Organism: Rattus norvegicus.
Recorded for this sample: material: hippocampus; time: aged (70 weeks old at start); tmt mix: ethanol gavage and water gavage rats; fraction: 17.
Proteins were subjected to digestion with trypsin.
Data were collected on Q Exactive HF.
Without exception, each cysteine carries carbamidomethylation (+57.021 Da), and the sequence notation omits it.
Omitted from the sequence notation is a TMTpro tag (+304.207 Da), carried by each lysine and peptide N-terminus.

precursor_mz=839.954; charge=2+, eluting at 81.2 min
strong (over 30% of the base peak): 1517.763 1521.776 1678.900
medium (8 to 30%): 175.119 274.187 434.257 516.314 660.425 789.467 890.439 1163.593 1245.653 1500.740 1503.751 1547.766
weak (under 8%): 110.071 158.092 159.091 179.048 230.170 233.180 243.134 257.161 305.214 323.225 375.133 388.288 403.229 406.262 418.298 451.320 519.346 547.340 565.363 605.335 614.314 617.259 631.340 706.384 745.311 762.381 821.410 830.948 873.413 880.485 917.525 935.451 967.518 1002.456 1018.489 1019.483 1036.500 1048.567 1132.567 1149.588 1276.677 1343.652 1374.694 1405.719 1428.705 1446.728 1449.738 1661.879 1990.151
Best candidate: ELLEQMDLEVR
Confidence: 0.99
Theoretical neutral mass: 1677.8932 Da
Bonds covered: 10 of 10
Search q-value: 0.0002
Order taken from the database: none
Labelled peaks: 1678.900: p; 516.314: y4; 274.187: y2; 1163.593: b7; 1245.653: y10; 175.119: y1; 434.257: b1; 789.467: b4; 890.439: y7; 660.425: b3; 1019.483: y8; 547.340: b2; 1132.567: y9; 917.525: b5; 1405.719: b9; 305.214: cleaved tag; 257.161: y2-17; 1276.677: b8; 631.340: y5; 762.381: y6; 1048.567: b6; 158.092: y1-17; 830.948: p-18^2; 406.262: a1; 1002.456: y8-17; 614.314: y5-17; 403.229: y3; 873.413: y7-17; 375.133: int(QMD); 519.346: a2
Looks chimeric with: WNTDNTLGTEISWENK (3+, m/z 839.44): 451.320: y1; 565.363: y2; 605.335: b2; 706.384: b3; 821.410: b4; 880.485: y4; 935.451: b5; 967.518: y5; 1036.500: b6; 1149.588: b7